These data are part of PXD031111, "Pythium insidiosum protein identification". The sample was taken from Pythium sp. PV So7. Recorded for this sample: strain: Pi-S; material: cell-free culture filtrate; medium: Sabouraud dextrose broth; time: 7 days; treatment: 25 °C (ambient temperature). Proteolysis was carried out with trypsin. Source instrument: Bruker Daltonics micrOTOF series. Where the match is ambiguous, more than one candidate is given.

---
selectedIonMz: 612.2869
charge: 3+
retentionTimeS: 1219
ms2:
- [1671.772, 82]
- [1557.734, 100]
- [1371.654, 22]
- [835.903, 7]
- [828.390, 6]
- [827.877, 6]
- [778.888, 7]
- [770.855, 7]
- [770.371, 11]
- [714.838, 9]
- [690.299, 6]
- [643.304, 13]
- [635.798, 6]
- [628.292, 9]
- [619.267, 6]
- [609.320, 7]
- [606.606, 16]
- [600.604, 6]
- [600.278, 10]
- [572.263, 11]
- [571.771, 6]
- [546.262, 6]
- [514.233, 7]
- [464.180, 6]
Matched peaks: {"464.180": "b3+", "514.233": "y8-H2O++", "571.771": "y9++", "572.263": "y4+", "606.606": "precursor-NH3+++", "635.798": "y10++", "643.304": "y5+", "1371.654": "y11+"}
Best hit: [+57.0215]-YNETKPC[+57.0215]ELADYFK
Assignment confidence: probable
Error: +7.9 ppm
Matched intensity: 23%
Bonds covered: 5 of 13
Neutral mass: 1833.839 Da
Order not fixed by the main ion series: Y1-E3, P6-L9, D11-K14